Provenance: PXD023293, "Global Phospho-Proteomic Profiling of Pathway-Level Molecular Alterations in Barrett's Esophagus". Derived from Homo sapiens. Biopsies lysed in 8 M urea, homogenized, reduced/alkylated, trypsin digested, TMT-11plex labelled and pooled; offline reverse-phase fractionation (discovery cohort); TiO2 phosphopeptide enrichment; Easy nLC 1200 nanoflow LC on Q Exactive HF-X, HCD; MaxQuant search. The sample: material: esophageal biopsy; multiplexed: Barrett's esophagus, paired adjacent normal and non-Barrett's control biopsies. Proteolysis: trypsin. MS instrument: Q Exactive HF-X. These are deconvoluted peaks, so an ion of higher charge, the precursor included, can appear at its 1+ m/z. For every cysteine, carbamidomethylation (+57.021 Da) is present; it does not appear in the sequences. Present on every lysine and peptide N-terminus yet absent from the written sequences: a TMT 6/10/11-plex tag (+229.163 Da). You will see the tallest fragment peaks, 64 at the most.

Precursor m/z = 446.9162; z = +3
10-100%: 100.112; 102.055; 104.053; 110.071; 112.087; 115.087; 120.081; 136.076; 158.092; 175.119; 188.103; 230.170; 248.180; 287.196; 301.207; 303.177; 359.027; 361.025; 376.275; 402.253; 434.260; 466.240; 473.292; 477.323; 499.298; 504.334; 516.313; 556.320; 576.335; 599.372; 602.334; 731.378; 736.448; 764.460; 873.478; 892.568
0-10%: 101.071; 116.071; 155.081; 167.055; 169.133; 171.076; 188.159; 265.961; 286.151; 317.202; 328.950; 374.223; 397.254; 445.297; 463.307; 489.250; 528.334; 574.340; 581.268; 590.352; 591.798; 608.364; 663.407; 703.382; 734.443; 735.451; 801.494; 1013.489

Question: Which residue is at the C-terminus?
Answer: K, lysine.

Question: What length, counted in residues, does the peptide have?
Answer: 8 residues in total.

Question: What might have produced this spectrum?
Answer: ATAEEMTK (almost certain, 99%)

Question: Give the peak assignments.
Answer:
230.170	whole tag
376.275	y_1+
477.323	y_2+
602.334	b_4+
102.055	imm E
473.292	b_3+
731.378	b_5+
402.253	b_2+
104.053	imm M
301.207	b_1+
608.364	y_3+
574.340	a_4+
445.297	a_3+
703.382	a_5+
590.352	y_3-H2O+

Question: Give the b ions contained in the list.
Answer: b1, b2, b3, b4 and b5.

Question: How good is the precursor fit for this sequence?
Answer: The calculated value is m/z 446.9162, and the resulting error is +0.1 ppm.

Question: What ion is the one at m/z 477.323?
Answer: m/z 477.323, ion y_2+, the last 2 residues (TK), charge 1+.

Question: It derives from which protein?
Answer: Histone deacetylase 2 (HDAC2, Q92769), residues 60 to 67.